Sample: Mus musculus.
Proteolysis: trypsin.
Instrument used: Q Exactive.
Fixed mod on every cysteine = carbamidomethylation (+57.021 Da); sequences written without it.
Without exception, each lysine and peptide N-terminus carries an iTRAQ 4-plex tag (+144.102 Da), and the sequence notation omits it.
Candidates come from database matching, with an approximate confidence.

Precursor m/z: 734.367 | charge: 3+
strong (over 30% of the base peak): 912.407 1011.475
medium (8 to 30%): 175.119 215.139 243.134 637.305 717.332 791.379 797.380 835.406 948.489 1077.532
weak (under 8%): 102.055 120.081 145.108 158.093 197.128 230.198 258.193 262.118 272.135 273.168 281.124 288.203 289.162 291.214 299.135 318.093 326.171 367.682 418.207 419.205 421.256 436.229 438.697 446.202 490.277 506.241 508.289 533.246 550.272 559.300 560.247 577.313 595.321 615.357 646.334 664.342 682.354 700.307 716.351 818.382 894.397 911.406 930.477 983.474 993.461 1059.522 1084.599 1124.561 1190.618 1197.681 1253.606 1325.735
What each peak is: y1 (175.119), y2 (289.162), y3 (436.229), y4 (550.272), y5 (637.305), y6++ (367.682), y7 (835.406), y7++ (418.207), y8 (948.489), y9 (1077.532), y10 (1190.618), b1 (258.193), b2 (421.256), b3 (508.289), b4 (595.321), b5 (682.354), b6 (797.380), b7 (912.407), b8 (1011.475), b9 (1124.561), b10 (1253.606), y1-NH3 (158.093), y2-NH3 (272.135), y3-NH3 (419.205), y4-NH3 (533.246), y6-H2O (716.351), y6-NH3 (717.332), y7-NH3 (818.382), y8-H2O (930.477), y9-H2O (1059.522), b3-H2O (490.277), b4-H2O (577.313), b5-H2O (664.342), b7-H2O (894.397), b8-H2O (993.461), a1 (230.198), a8 (983.474), int. LT-H2O (197.128), int. LT (215.139), int. IE (243.134), int. NF (262.118), int. PSN-H2O (281.124), int. PSN (299.135), int. SDD (318.093), int. PSNF (446.202), int. PSNFN (560.247), Imm-E (102.055), Imm-F (120.081), cleaved tag (145.108)
Putative peptide: LYSSSDDVIELTPSNFNR (confidence 99%)
PTMs: only the fixed ones | Molecular formula: C93[13C]3H149N24[15N]O34 | Bonds covered: 17 of 17 | Species: Mus musculus | Observed mass: 2200.079 Da | Peptide ends: one end was not made by the enzyme | Order taken from the database: none